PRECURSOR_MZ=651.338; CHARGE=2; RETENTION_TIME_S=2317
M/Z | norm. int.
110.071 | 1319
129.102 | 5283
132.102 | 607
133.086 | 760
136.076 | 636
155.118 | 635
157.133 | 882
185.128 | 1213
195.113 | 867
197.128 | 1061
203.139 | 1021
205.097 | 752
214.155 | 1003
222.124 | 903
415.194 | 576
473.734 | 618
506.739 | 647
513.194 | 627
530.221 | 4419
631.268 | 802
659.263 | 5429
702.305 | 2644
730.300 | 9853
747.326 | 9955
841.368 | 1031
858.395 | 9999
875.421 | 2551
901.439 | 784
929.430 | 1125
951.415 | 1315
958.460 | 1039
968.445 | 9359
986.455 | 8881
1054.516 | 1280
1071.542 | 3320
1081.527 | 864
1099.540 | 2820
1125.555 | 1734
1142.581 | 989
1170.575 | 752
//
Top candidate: REEDEAKQLAL (99%)
PTMs: none
Calculated monoisotopic mass: 1300.6623 Da
Intensity explained: 66%
Bond coverage: 8 of 10
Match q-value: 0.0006
Order not fixed by the main ion series: R1-E3
Fragment assignments: 132.102: y1, 185.128: y2-18, 203.139: y2, 415.194: b3, 513.194: b4-17, 530.221: b4, 631.268: a5, 659.263: b5, 702.305: a6, 730.300: b6, 841.368: b7-17, 858.395: b7, 958.460: a8, 968.445: b8-18, 986.455: b8, 1071.542: a9, 1081.527: b9-18, 1099.540: b9, 1142.581: a10, 1170.575: b10

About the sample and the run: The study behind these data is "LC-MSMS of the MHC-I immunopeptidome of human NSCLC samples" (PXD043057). Biological source: Homo sapiens. The sample: material: lung tumor tissue; clinical group: non-small cell lung carcinoma; extract: MHC class I immunoprecipitation (W6/32), eluted peptides. Peptides analyzed as is, no protease digest. The mass spectrometer used for acquisition was orbitrap.